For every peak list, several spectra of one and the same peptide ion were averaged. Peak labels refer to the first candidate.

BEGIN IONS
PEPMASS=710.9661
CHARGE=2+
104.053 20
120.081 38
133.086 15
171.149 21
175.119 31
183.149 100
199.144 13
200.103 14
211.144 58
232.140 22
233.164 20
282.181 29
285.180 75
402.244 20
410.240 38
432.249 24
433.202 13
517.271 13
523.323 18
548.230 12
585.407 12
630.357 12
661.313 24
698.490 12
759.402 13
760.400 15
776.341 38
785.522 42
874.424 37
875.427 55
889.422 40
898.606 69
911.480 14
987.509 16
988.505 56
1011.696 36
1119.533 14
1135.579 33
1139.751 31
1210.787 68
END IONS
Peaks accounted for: 175.119 is y_1; 183.149 is a_2; 200.103 is AQ internal; 211.144 is b_2; 282.181 is b_3; 410.240 is b_4; 523.323 is b_5; 585.407 is y_5; 698.490 is y_6; 785.522 is y_7; 898.606 is y_8; 1011.696 is y_9; 1139.751 is y_10; 1210.787 is y_11
Peptide call: PIAQILSLALLLR - 0.99
Modified residues: none | Molecular formula: C67H121N17O16 | Monoisotopic mass: 1419.9177 Da | Matched intensity: 46% | From protein: 3-isopropylmalate dehydrogenase (leuB, P30125) | Organism: Escherichia coli

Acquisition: Sample origin: Escherichia coli. Fragmentation was carried out by HCD.